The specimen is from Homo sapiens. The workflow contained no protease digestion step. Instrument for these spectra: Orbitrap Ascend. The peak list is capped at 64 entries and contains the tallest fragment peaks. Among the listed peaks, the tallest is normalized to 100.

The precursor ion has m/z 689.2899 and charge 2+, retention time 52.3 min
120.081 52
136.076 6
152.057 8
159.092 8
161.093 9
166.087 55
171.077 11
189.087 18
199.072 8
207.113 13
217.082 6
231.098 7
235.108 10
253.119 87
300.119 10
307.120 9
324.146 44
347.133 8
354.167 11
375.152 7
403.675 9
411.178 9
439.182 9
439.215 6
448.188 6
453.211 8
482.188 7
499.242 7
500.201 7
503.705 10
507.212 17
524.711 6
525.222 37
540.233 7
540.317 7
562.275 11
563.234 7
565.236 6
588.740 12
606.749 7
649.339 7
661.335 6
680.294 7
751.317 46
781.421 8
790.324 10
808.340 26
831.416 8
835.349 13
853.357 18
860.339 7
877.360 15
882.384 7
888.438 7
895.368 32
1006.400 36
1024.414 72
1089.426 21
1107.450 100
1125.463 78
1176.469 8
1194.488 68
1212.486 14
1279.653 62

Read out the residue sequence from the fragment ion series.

At charge 2+, a precursor m/z of 689.2899 gives a neutral mass of 1376.565 Da.

y ladder as read from the C-terminus, with water plus a proton (19.018) as the base:
y1 166.087: +147.069 = F
y2 253.119: +87.032 = S
y3 354.167: +101.048 = T
y ion 853.357: +499.190 = unidentified residues
What remains between the final y ion and the whole peptide (MH+)? 524.22 = unidentified residues

Start at 1.007 (a proton) and follow the b series from the N-terminus:
b2 324.146: +323.139 = tentatively H + W, order unknown
b3 411.178: +87.032 = S
b4 525.222: +114.044 = N
b6 751.317: +226.095 = tentatively E + P, order unknown
b7 808.340: +57.023 = G
b8 895.368: +87.028 = S
b9 1024.414: +129.046 = E
b10 1125.463: +101.049 = T
b11 1212.486: +87.023 = S
From the last b ion to the whole peptide (MH+ - H2O): 147.08 = F

From these steps alone: <323.139>SN<226.095>GSETSF.

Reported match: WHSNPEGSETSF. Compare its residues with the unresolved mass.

The gap of 323.139 is WH, calculated 323.138.
The gap of 226.095 is PE, calculated 226.095.
Calculated mass 1376.563 Da; observed 1376.565 Da.

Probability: 95%
Assignments: {"immonium F": 120.081, "immonium W": 159.092, "internal TS-CO": 161.093, "y1": 166.087, "internal TS-H2O": 171.077, "internal TS": 189.087, "internal SE-H2O": 199.072, "internal SE": 217.082, "internal ET": 231.098, "y2-H2O": 235.108, "y2": 253.119, "b2": 324.146, "y3": 354.167, "internal GSET": 375.152, "b3": 411.178, "b8-H2O^2": 439.182, "b8^2": 448.188, "internal PEGSE": 500.201, "b9-H2O^2": 503.705, "b4-H2O": 507.212, "b4": 525.222, "b10^2": 563.234, "b11^2": 606.749, "b6": 751.317, "b7-H2O": 790.324, "b7": 808.340, "y8-H2O": 835.349, "y8": 853.357, "b8-H2O": 877.360, "b8": 895.368, "b9-H2O": 1006.400, "b9": 1024.414, "b10-H2O": 1107.450, "b10": 1125.463, "b11-H2O": 1194.488, "b11": 1212.486}